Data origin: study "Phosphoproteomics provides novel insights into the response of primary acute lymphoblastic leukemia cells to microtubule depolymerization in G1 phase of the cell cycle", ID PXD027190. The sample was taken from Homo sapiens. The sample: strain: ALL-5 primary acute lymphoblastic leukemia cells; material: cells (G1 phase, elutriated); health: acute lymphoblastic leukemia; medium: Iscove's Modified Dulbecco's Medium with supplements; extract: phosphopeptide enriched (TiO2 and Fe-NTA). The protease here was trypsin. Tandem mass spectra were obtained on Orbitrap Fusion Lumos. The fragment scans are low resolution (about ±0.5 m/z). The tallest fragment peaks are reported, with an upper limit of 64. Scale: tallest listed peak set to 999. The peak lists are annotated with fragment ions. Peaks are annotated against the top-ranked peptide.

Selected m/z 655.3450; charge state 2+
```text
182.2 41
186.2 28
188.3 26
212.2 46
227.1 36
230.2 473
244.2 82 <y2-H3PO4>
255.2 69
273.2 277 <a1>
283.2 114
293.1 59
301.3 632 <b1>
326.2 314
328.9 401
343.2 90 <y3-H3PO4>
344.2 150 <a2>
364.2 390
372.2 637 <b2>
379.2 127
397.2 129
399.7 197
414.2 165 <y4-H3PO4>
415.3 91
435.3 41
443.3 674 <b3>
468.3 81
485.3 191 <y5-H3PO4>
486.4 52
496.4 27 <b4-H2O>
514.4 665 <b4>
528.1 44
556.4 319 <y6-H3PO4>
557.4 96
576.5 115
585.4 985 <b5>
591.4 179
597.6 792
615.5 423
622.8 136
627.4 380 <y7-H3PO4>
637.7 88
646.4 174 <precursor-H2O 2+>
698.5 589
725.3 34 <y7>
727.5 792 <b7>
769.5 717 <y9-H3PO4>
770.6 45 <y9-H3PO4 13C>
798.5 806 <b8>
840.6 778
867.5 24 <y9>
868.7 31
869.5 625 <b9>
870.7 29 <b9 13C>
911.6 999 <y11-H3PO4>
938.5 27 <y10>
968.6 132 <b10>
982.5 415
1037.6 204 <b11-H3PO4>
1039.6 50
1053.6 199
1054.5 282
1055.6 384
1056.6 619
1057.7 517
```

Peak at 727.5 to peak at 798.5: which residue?
The residue matching the gap of 71.0 is alanine (A), residue mass 71.0.

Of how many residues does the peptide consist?
Residue count: 12.

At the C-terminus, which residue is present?
That is arginine (R).

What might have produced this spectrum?
(+229.16)-AAAAAAAAAVS(+79.97)R
Conf.: 99%

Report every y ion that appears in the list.
y7, y9 and y10.

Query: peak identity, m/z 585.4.
The signal at m/z 585.4 corresponds to b5, namely the first 5 residues (AAAAA), charge 1+.

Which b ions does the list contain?
b1, b2, b3, b4, b5, b7, b8, b9 and b10.

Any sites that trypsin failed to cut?
None.